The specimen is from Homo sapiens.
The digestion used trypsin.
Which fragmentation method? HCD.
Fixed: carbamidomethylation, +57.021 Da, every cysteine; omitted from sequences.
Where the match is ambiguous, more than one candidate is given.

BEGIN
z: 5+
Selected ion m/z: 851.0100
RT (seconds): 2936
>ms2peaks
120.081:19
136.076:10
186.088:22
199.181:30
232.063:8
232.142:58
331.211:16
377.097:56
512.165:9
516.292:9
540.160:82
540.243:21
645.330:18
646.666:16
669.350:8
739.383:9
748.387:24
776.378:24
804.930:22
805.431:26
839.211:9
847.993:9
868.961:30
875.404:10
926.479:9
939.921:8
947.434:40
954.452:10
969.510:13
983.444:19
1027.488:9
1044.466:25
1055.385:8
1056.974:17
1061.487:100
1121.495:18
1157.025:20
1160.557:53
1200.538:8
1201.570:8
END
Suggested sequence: ESRNAFRKALYGTTSETATWRRCANYVNGNMENAVGR, tentative
Neutral mass: 4250.014 Da
Fragment annotation: y2 at 232.14; y3 at 331.21; y5 at 516.29; y6 at 645.33; y7 at 776.38; y9 at 947.43; y10 at 1061.49; y11 at 1160.56; y10-NH3 at 1044.47; b13-NH3++ at 739.38; internal NA at 186.09; imm. F at 120.08; imm. Y at 136.08